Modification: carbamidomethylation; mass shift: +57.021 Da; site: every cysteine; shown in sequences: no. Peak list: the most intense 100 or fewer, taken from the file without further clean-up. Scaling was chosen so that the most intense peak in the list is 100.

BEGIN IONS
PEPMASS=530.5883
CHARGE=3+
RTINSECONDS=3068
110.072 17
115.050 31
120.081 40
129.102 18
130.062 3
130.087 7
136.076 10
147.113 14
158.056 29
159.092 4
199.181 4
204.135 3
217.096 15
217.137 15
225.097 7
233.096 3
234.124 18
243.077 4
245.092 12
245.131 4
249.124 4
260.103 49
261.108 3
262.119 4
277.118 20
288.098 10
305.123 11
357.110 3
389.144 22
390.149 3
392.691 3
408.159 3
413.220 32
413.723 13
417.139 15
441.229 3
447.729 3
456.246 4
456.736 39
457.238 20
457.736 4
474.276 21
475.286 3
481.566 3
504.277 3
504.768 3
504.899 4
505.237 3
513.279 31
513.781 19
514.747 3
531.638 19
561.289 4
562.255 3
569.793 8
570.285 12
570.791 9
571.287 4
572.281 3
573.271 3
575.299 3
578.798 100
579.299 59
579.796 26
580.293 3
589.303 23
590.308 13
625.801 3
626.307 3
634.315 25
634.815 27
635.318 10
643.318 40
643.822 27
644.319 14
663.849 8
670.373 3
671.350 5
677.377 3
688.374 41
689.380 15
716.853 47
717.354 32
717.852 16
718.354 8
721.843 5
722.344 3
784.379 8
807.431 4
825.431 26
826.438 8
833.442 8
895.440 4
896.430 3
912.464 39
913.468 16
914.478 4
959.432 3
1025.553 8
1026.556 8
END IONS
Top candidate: [+43.0058]-NFEMLSHVDRNGK (0.99)
Calculated monoisotopic mass: 1588.7416 Da; Precursor mass error: +0.9 ppm; Matched intensity: 79%; Protein: Zinc finger MYM-type protein 3 (ZMYM3, Q14202); Protein positions: 507-519; Precursor neutral mass: 1588.743 Da
Fragment matches: y10 2+ = 578.80 | y10 2+ isotope = 579.30 | y12 2+ = 716.85 | y6 = 688.37 | y11 2+ = 643.32 | immonium F = 120.08 | y8 = 912.46 | y8 2+ = 456.74 | y12 2+ isotope = 717.35 | y7 2+ = 413.22 | y9 2+ = 513.28 | b1 = 158.06 | y11-H2O 2+ isotope = 634.82 | y11 2+ isotope = 643.82 | y7 = 825.43 | y10 2+ 2nd isotope = 579.80 | y11-H2O 2+ = 634.32 | y5 = 589.30 | y4 = 474.28 | y8 2+ isotope = 457.24 | internal FE = 277.12 | y9 2+ isotope = 513.78 | y1-H2O = 129.10 | immonium H = 110.07 | y12 2+ 2nd isotope = 717.85 | y8 isotope = 913.47 | b3-NH3 = 417.14 | internal ML-CO = 217.14 | y6 isotope = 689.38 | y11 2+ 2nd isotope = 644.32 | y1 = 147.11 | y5 isotope = 590.31 | y7 2+ isotope = 413.72 | y10-NH3 2+ = 570.29 | b2 = 305.12 | b2-NH3 = 288.10 | y11-H2O 2+ 2nd isotope = 635.32 | y10-NH3 2+ isotope = 570.79 | y9 isotope = 1026.56 | y10-H2O 2+ = 569.79 | y12 2+ 3rd isotope = 718.35 | y7 isotope = 826.44 | y9 = 1025.55 | y1-NH3 = 130.09 | internal SH = 225.10 | y6-NH3 = 671.35 | y8 2nd isotope = 914.48 | y8-NH3 = 895.44 | internal FE-CO = 249.12 | internal ML = 245.13 | y8 2+ 2nd isotope = 457.74 | y9-NH3 2+ = 504.77 | a1 = 130.06 | internal FEM = 408.16 | y2 = 204.14 | y9-H2O 2+ = 504.28 | y5-NH3 = 572.28 | internal FEM-H2O = 390.15 | y10 2+ 3rd isotope = 580.29 | y8-H2O 2+ = 447.73

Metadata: The origin of the sample is Homo sapiens. The sample: strain: U2OS; treatment: hydroxyurea; time: 2 h; extract: His10-SUMO-2 conjugate purification (denaturing). Enzyme: trypsin. Precursor fragmentation: HCD.